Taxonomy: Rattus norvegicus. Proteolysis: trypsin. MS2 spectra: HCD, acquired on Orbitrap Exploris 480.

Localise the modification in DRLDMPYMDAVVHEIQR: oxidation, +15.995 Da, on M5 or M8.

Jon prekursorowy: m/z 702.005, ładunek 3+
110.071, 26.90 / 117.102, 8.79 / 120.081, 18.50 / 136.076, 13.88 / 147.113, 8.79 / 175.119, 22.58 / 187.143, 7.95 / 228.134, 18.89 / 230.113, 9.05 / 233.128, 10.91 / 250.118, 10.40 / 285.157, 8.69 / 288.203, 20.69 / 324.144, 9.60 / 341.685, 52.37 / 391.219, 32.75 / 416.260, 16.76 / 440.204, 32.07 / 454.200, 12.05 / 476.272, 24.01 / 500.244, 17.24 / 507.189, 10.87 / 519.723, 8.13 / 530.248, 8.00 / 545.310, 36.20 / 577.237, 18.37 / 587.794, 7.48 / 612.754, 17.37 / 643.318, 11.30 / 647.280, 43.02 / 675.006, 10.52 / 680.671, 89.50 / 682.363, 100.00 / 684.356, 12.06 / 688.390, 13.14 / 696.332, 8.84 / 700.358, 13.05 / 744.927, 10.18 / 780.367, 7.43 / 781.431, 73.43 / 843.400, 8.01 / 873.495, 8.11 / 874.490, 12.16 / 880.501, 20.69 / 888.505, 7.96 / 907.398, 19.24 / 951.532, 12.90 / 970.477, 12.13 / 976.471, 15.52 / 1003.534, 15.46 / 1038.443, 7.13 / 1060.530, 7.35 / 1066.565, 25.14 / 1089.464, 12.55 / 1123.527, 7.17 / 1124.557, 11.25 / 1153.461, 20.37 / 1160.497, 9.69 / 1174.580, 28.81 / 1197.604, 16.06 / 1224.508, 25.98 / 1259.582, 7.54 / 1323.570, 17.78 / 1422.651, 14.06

Site = M5; peptide = DRLDM(+15.99)PYMDAVVHEIQR. Ion(s) b5 at 647.280, b7 at 907.398 and y10 at 1197.604: match for M5, no match for M8.

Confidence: 99%
Explained peaks:
y5	682.363
parent-CH4SO+++	680.671
y6	781.431
y5++	341.685
b5	647.280
y4	545.310
y6++	391.219
immonium H	110.071
b10	1224.508
y9	1066.565
y8++	476.272
y1	175.119
y7	880.501
b9	1153.461
b7	907.398
b9++	577.237
b11	1323.570
b10++	612.754
b4	500.244
y3	416.260
y10	1197.604
b12	1422.651
immonium Y	136.076
y8	951.532
b9-CH4SO	1089.464
b7++	454.200
int. PYMD	507.189
b10-CH4SO	1160.497
b5++	324.144
parent-NH3+++	696.332
b8++	519.723
b7-CH4SO	843.400
b8	1038.443